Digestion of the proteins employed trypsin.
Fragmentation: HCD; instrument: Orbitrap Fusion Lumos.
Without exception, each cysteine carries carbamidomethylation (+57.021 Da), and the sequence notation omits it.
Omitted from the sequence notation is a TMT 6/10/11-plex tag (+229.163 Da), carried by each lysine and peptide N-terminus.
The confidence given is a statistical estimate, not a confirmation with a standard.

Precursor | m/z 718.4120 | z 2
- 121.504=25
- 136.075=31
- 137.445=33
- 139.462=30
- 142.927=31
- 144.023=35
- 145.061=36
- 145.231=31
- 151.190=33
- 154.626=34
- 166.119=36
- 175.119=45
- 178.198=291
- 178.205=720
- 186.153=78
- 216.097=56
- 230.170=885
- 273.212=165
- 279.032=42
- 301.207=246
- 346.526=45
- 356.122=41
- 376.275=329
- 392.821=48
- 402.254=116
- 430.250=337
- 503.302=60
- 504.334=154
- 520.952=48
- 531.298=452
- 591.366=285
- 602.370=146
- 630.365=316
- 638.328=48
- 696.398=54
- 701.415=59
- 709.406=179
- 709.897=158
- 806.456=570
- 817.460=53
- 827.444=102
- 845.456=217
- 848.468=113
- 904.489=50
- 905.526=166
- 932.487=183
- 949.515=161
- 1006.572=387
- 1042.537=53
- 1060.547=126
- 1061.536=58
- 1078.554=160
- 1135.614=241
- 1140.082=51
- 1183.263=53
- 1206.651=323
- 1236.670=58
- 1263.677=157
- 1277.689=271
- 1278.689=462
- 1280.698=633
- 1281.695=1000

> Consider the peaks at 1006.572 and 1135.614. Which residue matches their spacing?
With a residue mass of 129.043, glutamate (E) matches the gap of 129.042.

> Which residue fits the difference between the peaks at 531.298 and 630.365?
Gap of 99.067 observed, consistent with residue mass 99.068 for valine (V).

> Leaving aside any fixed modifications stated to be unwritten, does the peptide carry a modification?
None to report.

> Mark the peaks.
376.275 y_1 | 504.334 y_2 | 591.366 y_3 | 806.456 y_5 | 905.526 y_6 | 1006.572 y_7 | 1135.614 y_8 | 301.207 b_1 | 430.250 b_2 | 531.298 b_3 | 630.365 b_4 | 845.456 b_6 | 932.487 b_7 | 1060.547 b_8 | 701.415 y_4-H2O | 827.444 b_6-H2O | 1042.537 b_8-H2O | 273.212 a_1 | 402.254 a_2 | 503.302 a_3 | 602.370 a_4 | 817.460 a_6 | 904.489 a_7 | 709.406 precursor-H2O++ | 709.897 precursor-NH3++ | 216.097 int. SQ | 230.170 cleaved tag

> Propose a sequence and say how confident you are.
AETVSQSQK [near certain]

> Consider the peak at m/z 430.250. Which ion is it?
The peak at m/z 430.250 is b_2: the first 2 residues (AE), charge 1+.

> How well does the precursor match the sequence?
Theoretical m/z 718.4115; mass error +0.7 ppm.

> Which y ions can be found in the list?
y1, y2, y3, y5, y6, y7 and y8.